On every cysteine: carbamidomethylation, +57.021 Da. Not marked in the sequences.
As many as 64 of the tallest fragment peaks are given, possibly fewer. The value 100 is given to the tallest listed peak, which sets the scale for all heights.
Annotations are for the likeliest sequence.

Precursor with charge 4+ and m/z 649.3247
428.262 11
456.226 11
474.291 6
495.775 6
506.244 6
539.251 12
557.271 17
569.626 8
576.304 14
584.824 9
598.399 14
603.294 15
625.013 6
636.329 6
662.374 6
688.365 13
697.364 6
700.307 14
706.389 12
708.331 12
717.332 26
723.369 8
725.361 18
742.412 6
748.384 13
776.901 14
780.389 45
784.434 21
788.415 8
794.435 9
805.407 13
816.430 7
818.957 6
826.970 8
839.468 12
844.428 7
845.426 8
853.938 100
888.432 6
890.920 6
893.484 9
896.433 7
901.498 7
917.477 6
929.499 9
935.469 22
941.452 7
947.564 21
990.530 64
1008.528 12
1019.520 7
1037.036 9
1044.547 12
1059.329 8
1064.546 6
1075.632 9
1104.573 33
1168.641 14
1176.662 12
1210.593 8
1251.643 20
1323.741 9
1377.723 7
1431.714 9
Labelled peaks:
* 576.304 = y5
* 723.369 = y6
* 780.389 = y7
* 893.484 = y8
* 990.530 = y9
* 495.775 = y9^2+
* 1104.573 = y10
* 1251.643 = y11
* 748.384 = y13^2+
* 776.901 = y14^2+
* 805.407 = y15^2+
* 853.938 = y16^2+
* 569.626 = y16^3+
* 935.469 = y17^2+
* 1019.520 = y19^2+
* 557.271 = b7
* 725.361 = b9
* 888.432 = b10
* 845.426 = y16-NH3^2+
* 539.251 = b7-H2O
* 708.331 = b9-NH3
* 697.364 = a9
* 456.226 = int PGGPF
* 506.244 = int PFFN
* 603.294 = int PFFNP
Leading candidate: GLAGSGNPAYPGGPFFNPLGFGKDEK
Certainty: 99%
Share of listed intensity explained: 56% | Source protein: Photosystem I chlorophyll a/b-binding protein 3-1, chloroplastic (LHCA3, Q9SY97) | Observed mass: 2593.270 Da

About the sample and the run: Species of origin: Arabidopsis thaliana. Recorded for this sample: strain: Col-0; time: 2.5 weeks growth; medium: soil, 16 hour photoperiod. The peptides result from digestion with trypsin. MS instrument: Q Exactive.